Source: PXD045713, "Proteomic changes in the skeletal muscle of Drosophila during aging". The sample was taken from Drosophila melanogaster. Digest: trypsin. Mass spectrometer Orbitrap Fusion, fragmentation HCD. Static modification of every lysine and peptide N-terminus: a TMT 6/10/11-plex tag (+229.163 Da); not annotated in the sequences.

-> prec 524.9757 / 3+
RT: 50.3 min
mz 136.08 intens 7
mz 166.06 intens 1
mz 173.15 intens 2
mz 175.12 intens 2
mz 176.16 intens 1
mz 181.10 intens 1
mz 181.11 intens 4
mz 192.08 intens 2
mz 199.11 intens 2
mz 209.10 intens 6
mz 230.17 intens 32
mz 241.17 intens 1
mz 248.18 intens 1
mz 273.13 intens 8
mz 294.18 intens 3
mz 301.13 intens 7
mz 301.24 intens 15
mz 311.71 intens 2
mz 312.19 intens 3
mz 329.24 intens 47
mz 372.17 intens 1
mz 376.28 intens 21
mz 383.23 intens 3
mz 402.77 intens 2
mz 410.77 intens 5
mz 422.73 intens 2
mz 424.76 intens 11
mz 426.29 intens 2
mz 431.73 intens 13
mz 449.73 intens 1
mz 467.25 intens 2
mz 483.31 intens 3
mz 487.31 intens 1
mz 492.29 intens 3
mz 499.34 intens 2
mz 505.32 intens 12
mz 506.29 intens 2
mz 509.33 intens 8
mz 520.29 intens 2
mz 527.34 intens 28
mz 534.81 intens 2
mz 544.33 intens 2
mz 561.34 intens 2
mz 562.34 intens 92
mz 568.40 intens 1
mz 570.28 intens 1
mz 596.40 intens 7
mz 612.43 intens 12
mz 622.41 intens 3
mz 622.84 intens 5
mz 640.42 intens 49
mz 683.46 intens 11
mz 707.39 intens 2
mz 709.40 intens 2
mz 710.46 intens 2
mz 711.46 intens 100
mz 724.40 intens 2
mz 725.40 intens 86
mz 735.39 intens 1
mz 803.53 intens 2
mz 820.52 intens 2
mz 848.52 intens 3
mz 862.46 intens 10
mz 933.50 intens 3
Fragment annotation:
* 376.28 = y1 +K
* 505.32 = y2 +E
* 562.34 = y3 +G
* 725.40 = y4 +Y
* 862.46 = y5 +H
* 431.73 = y5(2+)
* 933.50 = y6 +A
* 467.25 = y6(2+)
* 622.84 = y9(2+) +PTL
* 329.24 = b1 +V
* 426.29 = b2 +P
* 527.34 = b3 +T
* 640.42 = b4 +L
* 711.46 = b5 +A
* 848.52 = b6 +H
* 424.76 = b6(2+)
* 506.29 = b7(2+) +Y
* 534.81 = b8(2+) +G
* 487.31 = y2-H2O
* 544.33 = y3-H2O
* 707.39 = y4-H2O
* 422.73 = y5-H2O(2+)
* 509.33 = b3-H2O
* 622.41 = b4-H2O
* 301.24 = a1
* 499.34 = a3
* 612.43 = a4
* 683.46 = a5
* 820.52 = a6
* 181.10 = internal PT-H2O
* 181.11 = internal AH-CO
* 199.11 = internal PT
* 209.10 = internal AH
* 273.13 = internal HY-CO
* 294.18 = internal PTL-H2O
* 301.13 = internal HY
* 312.19 = internal PTL
* 372.17 = internal AHY
* 383.23 = internal PTLA
* 520.29 = internal PTLAH
* 136.08 = imm Y
* 230.17 = tag ion
Rank 1: VPTLAHYGEK, 0.99
PTMs: only the fixed ones
Formula: C67[13C]8H119N15[15N]2O19
Precursor mass error: -1.6 ppm
Explained intensity: 93%
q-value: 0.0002
Precursor neutral mass: 1571.905 Da
Order not fixed by the main ion series: none